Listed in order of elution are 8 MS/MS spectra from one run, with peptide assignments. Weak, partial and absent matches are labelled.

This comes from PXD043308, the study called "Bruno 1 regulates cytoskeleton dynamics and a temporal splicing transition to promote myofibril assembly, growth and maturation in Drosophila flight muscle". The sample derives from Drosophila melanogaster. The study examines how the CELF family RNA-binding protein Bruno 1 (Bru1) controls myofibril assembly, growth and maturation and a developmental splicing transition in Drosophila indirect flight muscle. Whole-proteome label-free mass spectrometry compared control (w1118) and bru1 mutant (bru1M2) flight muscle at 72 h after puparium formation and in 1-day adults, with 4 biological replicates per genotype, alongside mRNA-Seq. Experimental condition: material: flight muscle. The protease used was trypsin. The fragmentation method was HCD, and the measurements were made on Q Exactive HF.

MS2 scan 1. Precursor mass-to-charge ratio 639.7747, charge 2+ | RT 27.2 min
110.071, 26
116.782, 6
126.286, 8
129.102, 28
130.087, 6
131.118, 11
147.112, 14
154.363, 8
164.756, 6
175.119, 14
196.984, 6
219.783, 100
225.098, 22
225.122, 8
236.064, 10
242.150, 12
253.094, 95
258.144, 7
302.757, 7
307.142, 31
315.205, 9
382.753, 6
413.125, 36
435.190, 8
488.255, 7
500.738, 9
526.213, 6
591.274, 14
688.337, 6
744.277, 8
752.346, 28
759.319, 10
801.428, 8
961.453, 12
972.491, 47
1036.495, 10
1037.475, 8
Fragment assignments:
y1 +K: 147.112
y2 +C(+57.02): 307.142
y6: 752.346
b2 +DH: 253.094
b3 +C(+57.02): 413.125
b4 +I: 526.213
b6 +AM(+15.99): 744.277
y1-H2O: 129.102
y1-NH3: 130.087
y7-CH4SO: 801.428
a2: 225.098
Imm-H: 110.071
Candidate sequences:
1) DHC(+57.02)IAM(+15.99)VQC(+57.02)K via the M+1 peak (high, 99%)
Calculated monoisotopic mass: 1276.5362 Da; From protein: V-type proton ATPase subunit H (VhaSFD, Q9V3J1)

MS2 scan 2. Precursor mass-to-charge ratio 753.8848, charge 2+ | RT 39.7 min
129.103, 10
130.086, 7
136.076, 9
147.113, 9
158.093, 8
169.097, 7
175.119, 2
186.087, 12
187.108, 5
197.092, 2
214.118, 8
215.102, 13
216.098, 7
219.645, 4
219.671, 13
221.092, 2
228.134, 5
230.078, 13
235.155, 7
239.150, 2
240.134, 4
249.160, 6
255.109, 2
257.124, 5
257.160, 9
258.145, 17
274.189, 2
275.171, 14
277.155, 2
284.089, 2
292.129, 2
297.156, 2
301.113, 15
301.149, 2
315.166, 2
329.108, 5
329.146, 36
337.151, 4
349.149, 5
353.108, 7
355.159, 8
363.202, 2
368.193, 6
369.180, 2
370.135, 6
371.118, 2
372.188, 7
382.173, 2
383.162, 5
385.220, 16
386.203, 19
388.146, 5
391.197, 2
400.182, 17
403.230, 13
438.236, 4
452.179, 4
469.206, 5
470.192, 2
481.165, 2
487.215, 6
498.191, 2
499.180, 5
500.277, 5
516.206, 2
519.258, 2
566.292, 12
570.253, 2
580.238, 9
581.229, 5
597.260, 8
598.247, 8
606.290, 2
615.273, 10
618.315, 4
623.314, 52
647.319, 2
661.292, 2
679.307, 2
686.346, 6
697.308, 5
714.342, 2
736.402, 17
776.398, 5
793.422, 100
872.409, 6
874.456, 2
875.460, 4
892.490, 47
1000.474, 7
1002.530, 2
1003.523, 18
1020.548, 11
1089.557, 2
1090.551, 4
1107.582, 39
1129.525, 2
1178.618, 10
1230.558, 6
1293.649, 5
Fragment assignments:
y1 +K: 147.113
y2 +Q: 275.171
y3 +Q: 403.230
y4 +Y: 566.292
y5 +G: 623.314
y6 +L: 736.402
y7 +G: 793.422
y8 +V: 892.490
y9 +Q: 1020.548
y10 +S: 1107.582
y11 +A: 1178.618
y12 +N(+0.98): 1293.649
b2 +VN: 214.118
b3 +N(+0.98): 329.146
b4 +A: 400.182
b5 +S: 487.215
b6 +Q: 615.273
b7 +V: 714.342
y1-H2O: 129.103
y1-NH3: 130.086
y2-H2O: 257.160
y2-NH3: 258.145
y3-H2O: 385.220
y3-NH3: 386.203
y5-NH3: 606.290
y7-NH3: 776.398
y8-NH3: 875.460
y8-NH3++: 438.236
y9-NH3: 1003.523
y10-NH3: 1090.551
b2-NH3: 197.092
b4-H2O: 382.173
b5-H2O: 469.206
b5-NH3: 470.192
b6-H2O: 597.260
b6-NH3: 598.247
a3: 301.149
a4: 372.188
a7: 686.346
int(SQ): 216.098
int(GY): 221.092
int(QV): 228.134
int(NN(+0.98)): 230.078
int(QQ): 257.124
int(YQ): 292.129
int(SQV-H2O): 297.156
int(NN(+0.98)A): 301.113
int(SQV): 315.166
int(GYQ): 349.149
int(NN(+0.98)AS): 388.146
int(GLGY): 391.197
Imm-Y: 136.076
Candidate sequences:
1) VNN(+0.98)ASQVGLGYQQK (medium, 75%)
2) VN(+0.98)NASQVGLGYQQK (very low, 20%)
From protein: Voltage-dependent anion-selective channel (porin, Q94920)

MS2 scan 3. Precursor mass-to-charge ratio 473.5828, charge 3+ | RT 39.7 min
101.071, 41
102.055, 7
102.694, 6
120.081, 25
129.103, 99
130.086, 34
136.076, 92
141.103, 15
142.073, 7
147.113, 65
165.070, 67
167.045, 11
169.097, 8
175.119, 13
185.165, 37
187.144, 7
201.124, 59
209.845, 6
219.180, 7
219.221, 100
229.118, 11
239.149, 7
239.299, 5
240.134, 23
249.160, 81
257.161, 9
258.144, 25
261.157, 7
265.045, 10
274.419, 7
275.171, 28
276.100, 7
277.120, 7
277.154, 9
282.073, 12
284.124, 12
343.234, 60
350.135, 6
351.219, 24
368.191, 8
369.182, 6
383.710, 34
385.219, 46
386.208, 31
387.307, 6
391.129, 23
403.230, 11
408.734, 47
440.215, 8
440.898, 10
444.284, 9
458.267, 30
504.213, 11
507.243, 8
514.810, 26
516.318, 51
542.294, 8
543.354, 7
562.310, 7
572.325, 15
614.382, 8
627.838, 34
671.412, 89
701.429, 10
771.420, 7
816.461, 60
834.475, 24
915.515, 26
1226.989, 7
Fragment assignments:
y1 +K: 147.113
y2 +Q: 275.171
y3 +Q: 403.230
y4 +L: 516.318
y5 +K(+57.02): 701.429
y5++: 351.219
y6 +D: 816.461
y6++: 408.734
y7 +V: 915.515
y7++: 458.267
y8++ +L: 514.810
y9++ +D: 572.325
b2 +M(+15.99)Q: 276.100
b3 +D: 391.129
b4 +L: 504.213
y1-H2O: 129.103
y1-NH3: 130.086
y2-H2O: 257.161
y2-NH3: 258.144
y3-H2O: 385.219
y3-NH3: 386.208
y10-NH3++: 627.838
b4-CH4SO: 440.215
int(DK(+57.02)LQ): 542.294
Imm-Q: 101.071
Candidate sequences:
1) M(+15.99)QDLVDK(+57.02)LQQK (fairly high, 90%)
Calculated monoisotopic mass: 1417.7235 Da

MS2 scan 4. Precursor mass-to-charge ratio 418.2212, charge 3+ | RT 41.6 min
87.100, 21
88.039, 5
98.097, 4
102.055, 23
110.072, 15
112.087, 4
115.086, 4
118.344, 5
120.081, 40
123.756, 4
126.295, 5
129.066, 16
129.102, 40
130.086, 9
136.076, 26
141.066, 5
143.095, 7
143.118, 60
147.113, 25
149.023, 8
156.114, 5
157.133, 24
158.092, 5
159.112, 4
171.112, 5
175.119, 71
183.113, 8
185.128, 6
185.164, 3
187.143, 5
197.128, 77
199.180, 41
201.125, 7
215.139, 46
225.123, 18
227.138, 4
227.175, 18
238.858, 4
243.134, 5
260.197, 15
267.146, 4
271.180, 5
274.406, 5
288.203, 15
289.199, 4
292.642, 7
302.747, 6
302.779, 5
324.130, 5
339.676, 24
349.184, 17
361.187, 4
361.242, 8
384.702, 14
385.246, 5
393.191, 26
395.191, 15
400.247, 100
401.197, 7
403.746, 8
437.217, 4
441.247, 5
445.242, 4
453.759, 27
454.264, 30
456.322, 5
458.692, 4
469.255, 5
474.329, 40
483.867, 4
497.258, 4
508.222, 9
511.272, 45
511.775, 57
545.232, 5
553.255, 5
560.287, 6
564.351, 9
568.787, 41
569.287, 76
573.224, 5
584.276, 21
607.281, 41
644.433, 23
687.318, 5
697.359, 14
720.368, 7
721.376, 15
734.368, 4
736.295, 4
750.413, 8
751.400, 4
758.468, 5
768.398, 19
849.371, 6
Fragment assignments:
y1 +K: 147.113
y4 +HAN: 469.255
y5 +D: 584.276
y5++: 292.642
y6 +L: 697.359
y6++: 349.184
y7 +A: 768.398
y7++: 384.702
y8++ +I: 441.247
b2 +EL: 243.134
y1-H2O: 129.102
y1-NH3: 130.086
y9-NH3++: 497.258
b2-H2O: 225.123
a1: 102.055
a2: 215.139
Imm-D: 88.039
Imm-H: 110.072
Candidate sequences:
1) ELEIALDHANK (fairly high, 90%)
Calculated monoisotopic mass: 1251.6459 Da

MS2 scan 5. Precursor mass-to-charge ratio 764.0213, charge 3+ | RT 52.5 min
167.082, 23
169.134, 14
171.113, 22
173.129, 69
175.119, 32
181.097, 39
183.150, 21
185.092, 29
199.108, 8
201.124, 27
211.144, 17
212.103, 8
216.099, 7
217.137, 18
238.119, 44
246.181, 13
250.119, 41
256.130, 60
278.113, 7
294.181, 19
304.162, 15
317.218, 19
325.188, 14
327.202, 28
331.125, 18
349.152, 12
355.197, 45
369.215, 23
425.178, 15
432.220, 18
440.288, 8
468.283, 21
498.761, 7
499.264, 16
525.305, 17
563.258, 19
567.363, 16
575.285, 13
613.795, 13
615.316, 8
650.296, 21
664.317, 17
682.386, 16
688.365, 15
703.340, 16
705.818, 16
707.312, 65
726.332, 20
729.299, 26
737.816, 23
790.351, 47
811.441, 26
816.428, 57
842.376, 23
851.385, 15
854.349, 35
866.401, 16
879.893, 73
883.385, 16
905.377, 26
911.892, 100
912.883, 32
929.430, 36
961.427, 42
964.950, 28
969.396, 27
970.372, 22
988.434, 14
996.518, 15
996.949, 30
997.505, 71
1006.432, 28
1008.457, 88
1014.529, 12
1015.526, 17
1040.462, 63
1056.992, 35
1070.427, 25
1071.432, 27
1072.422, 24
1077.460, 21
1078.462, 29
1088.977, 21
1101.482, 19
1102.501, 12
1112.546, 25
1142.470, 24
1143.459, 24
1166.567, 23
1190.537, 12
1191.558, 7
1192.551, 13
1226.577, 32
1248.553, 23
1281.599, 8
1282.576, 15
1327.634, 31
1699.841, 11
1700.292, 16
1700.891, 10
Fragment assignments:
y1 +R: 175.119
y2 +E: 304.162
y3 +Q: 432.220
y4 +M: 563.258
y5 +S: 650.296
y6 +G: 707.312
y7 +M(+15.99): 854.349
y13++: 737.816
y15++ +YQ: 883.385
y16++ +G: 911.892
y17++ +V: 961.427
y18++ +A: 996.949
y19++ +S: 1040.462
y20++ +P: 1088.977
y20+++: 726.332
b2 +IP: 211.144
b4 +SA: 369.215
b5 +V: 468.283
b6 +G: 525.305
b7 +Y: 688.365
b8 +Q: 816.428
b10 +PT: 1014.529
y7-CH4SO: 790.351
y13-CH4SO++: 705.818
y13-NH3++: 729.299
y15-CH4SO++: 851.385
y16-CH4SO++: 879.893
y17-CH4SO++: 929.430
y18-CH4SO++: 964.950
y18-NH3++: 988.434
y19-CH4SO++: 1008.457
y20-CH4SO++: 1056.992
b10-H2O: 996.518
b10-NH3: 997.505
a2: 183.150
a5: 440.288
int(PSA-H2O): 238.119
int(PSA): 256.130
int(GYQ): 349.152
int(PSAV): 355.197
int(PSAVGY): 575.285
Candidate sequences:
1) IPSAVGYQPTLATDM(+15.99)GSMQER with a sodium ion in place of a proton (+21.982 Da) (unlocalised) (fairly high, 90%)

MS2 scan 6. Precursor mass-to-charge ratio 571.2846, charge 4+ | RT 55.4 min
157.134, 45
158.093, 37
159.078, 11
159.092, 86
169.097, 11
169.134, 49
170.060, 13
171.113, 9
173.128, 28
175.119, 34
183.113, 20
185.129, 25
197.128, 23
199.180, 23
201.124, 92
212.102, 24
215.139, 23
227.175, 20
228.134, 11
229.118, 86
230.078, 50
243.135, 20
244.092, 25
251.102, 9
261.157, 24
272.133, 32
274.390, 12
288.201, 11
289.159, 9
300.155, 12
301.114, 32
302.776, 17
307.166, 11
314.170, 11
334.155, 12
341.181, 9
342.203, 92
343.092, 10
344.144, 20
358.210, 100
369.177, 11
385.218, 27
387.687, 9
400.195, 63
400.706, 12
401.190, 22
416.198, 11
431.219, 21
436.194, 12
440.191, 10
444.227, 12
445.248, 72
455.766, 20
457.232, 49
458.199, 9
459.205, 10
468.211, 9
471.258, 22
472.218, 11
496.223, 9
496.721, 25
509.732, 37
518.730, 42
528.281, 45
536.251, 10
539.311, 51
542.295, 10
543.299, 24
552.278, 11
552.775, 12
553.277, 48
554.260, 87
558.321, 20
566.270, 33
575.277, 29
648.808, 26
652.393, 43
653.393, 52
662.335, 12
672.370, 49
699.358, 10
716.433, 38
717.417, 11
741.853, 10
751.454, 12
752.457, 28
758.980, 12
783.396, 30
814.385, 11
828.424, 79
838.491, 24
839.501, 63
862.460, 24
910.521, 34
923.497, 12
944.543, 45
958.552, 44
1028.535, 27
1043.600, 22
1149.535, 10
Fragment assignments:
y2 +NK: 261.157
y3 +P: 358.210
y4 +S: 445.248
y5 +L: 558.321
y6 +N: 672.370
b9++: 468.211
b10++ +T: 518.730
b11 +I: 1149.535
b11++: 575.277
b12++ +F: 648.808
b13++ +W: 741.853
y3-NH3: 341.181
y7-NH3: 783.396
b9-H2O++: 459.205
b10-H2O++: 509.732
b11-H2O++: 566.270
int(N(+0.98)GG): 230.078
Imm-W: 159.092
Candidate sequences:
1) FN(+0.98)GGGHINHTIFWQNLSPNK (fairly high, 90%)
Calculated monoisotopic mass: 2281.1028 Da; From protein: Superoxide dismutase [Mn], mitochondrial (Sod2, Q00637)

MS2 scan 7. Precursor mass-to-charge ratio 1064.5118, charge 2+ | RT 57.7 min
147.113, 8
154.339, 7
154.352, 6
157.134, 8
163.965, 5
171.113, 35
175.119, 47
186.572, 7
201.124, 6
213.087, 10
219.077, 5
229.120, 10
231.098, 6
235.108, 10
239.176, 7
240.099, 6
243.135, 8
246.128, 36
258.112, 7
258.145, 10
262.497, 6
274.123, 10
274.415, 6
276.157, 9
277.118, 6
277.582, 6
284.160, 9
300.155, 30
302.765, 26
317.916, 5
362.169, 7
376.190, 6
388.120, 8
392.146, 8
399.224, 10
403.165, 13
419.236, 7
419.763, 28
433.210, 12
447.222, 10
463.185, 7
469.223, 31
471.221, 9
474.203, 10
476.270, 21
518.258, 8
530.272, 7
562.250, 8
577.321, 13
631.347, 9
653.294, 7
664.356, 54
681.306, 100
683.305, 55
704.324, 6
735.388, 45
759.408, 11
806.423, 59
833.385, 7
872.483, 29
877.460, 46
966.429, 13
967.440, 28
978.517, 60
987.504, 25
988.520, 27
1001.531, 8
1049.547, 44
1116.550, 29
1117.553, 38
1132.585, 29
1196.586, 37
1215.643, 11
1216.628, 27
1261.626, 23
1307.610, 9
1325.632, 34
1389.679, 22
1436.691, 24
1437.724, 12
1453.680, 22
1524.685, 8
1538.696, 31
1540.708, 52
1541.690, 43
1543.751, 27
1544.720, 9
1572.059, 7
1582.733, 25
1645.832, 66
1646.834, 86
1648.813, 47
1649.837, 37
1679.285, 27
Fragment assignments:
y1 +K: 147.113
y2 +E: 276.157
y4 +SL: 476.270
y5 +T: 577.321
y6 +S: 664.356
y7 +A: 735.388
y8 +A: 806.423
y9 +A: 877.460
y10 +T: 978.517
y11 +A: 1049.547
y12 +M(+15.99): 1196.586
y13 +E: 1325.632
y14 +Q: 1453.680
y15 +E: 1582.733
b2 +VA: 171.113
b4 +LD: 399.224
y2-H2O: 258.145
y12-CH4SO: 1132.585
y13-CH4SO: 1261.626
y13-H2O: 1307.610
int(ALD): 300.155
int(LDF): 376.190
int(DFE): 392.146
int(ALDF): 447.222
Candidate sequences:
1) VALDFEQEM(+15.99)ATAAASTSLEK (high, 99%)
Calculated monoisotopic mass: 2127.0042 Da

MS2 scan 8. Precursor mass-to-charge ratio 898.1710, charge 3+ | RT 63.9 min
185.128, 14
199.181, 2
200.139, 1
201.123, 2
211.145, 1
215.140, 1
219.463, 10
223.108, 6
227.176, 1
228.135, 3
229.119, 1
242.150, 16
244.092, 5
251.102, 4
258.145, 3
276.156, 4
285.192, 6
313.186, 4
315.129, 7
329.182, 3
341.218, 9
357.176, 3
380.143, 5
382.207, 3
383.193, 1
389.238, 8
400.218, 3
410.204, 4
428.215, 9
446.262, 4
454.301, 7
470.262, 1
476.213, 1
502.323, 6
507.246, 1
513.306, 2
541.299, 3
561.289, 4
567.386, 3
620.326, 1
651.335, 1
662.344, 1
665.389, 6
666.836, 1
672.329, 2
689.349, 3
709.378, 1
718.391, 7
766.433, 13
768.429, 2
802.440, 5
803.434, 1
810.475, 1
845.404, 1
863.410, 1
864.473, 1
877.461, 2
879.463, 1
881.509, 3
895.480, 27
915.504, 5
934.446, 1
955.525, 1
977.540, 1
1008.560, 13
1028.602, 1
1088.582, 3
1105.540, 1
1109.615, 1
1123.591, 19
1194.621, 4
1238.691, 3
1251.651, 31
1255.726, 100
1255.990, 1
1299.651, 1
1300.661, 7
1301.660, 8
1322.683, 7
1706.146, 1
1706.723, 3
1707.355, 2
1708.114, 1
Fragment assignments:
y2 +EK: 276.156
y3 +L: 389.238
y4 +L: 502.323
y5 +Y: 665.389
y6 +T: 766.433
y7 +E: 895.480
y8 +I: 1008.560
y9 +D: 1123.591
y10 +A: 1194.621
y11 +G: 1251.651
y12 +A: 1322.683
y13++ +L: 718.391
y2-H2O: 258.145
y7-H2O: 877.461
y13-H2O++: 709.378
y15-NH3++: 802.440
int(LAG): 242.150
int(GAD): 244.092
int(LAGA): 313.186
int(AGAD): 315.129
int(GADI): 357.176
int(IETY): 507.246
Candidate sequences:
1) FIRIHFGPTGKLAGADIETYLLEK via the M+3 peak (high, 99%)
Calculated monoisotopic mass: 2688.4639 Da